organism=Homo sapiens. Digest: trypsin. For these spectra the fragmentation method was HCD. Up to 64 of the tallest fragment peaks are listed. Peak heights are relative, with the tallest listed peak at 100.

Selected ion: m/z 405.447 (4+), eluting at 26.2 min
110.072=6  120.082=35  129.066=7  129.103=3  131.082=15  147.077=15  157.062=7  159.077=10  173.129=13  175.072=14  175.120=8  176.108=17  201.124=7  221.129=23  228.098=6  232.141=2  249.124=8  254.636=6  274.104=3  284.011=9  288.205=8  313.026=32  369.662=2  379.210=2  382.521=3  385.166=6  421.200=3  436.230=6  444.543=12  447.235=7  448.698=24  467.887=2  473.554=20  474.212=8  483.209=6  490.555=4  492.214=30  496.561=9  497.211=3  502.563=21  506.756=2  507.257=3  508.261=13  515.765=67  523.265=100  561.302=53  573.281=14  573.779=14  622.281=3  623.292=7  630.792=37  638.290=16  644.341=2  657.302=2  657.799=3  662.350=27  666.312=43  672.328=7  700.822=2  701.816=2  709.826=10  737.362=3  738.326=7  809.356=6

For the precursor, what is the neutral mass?
1617.759 Da, i.e. (m/z − 1.00728) × 4.

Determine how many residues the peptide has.
The peptide is 15 residues long.

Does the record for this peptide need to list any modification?
Yes. The peptide carries the following: deamidation on N10.

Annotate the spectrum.
175.120	y1
232.141	y2
379.210	y3
436.230	y4
523.265	y5
638.290	y6
737.362	y7
447.235	y8++
515.765	y9++
573.281	y10++
382.521	y10+++
630.792	y11++
666.312	y12++
444.543	y12+++
709.826	y13++
473.554	y13+++
502.563	y14+++
201.124	b2
506.756	y9-H2O++
507.257	y9-NH3++
622.281	y11-NH3++
657.302	y12-H2O++
657.799	y12-NH3++
700.822	y13-H2O++
173.129	a2
131.082	SA-CO internal
147.077	SS-CO internal
157.062	SS-H2O internal
159.077	SA internal
175.072	SS internal
274.104	SAD internal
110.072	imm H
120.082	imm F
573.779	y10++ 13C

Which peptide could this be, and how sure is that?
LSSADDHRVN[Deamidated]SGFGR
P(correct): 99%
Next best: n/a

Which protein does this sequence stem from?
Heat shock 70 kDa protein 13 (HSPA13, P48723), residues 333 to 347.

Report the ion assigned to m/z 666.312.
The peak at m/z 666.312 comes from y12++, that is, the last 12 residues (ADDHRVNSGFGR), charge 2+.

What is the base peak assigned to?
Assignment for m/z 523.265: y5, i.e. the last 5 residues (SGFGR), charge 1+.